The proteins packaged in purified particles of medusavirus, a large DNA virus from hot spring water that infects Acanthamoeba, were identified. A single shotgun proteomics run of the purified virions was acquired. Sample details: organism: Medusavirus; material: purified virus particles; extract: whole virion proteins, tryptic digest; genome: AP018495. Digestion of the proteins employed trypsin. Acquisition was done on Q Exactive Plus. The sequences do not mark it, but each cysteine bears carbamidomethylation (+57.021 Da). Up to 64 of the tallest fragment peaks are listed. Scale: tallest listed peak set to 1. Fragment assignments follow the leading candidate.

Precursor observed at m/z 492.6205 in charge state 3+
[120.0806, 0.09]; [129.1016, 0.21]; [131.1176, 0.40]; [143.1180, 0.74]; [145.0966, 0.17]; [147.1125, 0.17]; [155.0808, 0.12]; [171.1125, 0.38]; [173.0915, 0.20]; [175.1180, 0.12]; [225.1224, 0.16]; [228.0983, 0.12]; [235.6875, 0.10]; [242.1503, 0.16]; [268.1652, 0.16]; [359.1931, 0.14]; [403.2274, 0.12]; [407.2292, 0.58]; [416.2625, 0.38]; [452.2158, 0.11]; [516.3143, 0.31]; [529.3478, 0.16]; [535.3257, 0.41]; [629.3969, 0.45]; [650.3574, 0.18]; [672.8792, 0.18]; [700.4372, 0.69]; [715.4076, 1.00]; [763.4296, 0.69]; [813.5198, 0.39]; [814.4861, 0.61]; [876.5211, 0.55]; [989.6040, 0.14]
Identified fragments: y1 147.1125; y3 407.2292; y4 535.3257; y4++ 268.1652; y5 650.3574; y6 763.4296; y7 876.5211; y8 989.6040; b2 242.1503; y1-H2O 129.1016; y12-H2O++ 672.8792; b2-NH3 225.1224; int ASSL 359.1931
Suggested sequence: IQASSLLLDKPYK
Estimated confidence: 0.99
Other contenders: -
PTMs: none
Mass error: +0.1 ppm
Matched intensity: 36%
Bonds covered: 8 of 12
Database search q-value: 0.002
Measured neutral mass: 1474.840 Da
Order not fixed by the main ion series: I1-Q2, A3-S5, P11-Y12